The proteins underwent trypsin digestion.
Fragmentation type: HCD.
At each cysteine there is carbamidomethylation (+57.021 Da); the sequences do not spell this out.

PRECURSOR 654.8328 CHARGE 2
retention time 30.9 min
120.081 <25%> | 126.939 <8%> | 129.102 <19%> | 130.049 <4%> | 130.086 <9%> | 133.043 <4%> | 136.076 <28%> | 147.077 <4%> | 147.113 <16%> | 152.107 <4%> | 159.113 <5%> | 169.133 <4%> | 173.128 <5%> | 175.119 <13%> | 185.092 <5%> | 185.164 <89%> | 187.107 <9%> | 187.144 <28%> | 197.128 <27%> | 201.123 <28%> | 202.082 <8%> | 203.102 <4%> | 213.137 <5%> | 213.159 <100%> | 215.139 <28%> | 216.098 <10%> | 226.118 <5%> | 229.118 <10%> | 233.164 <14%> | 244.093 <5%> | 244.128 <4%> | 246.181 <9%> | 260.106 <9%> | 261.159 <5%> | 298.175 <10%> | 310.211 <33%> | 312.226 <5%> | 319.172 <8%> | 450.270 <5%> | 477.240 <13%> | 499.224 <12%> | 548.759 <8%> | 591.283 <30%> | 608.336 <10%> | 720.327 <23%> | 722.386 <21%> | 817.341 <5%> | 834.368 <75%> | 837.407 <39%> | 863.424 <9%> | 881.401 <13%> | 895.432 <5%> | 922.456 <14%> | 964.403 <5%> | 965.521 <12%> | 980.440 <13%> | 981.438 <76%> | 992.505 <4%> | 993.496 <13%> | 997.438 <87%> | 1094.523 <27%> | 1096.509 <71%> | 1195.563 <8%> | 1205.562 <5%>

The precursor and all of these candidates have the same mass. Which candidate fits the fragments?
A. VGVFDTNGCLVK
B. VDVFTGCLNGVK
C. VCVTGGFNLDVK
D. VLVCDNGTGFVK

It is D, VLVCDNGTGFVK. Matches (b and y ions) = 2 for A, 2 for B, 3 for C and 12 for D.

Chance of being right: 99%
Ions assigned: b2 213.159; a2 185.164; y9 997.438; y10 1096.509; y8 837.407; imm(F) 120.081; y7 722.386; y1-H2O 129.102; y1 147.113; y9^2 499.224; y6 608.336; GTG internal 216.098; y2 246.181; y1-NH3 130.086; VC internal 260.106; y10^2 548.759; y4 450.270; b3 312.226; imm(C(cam)) 133.043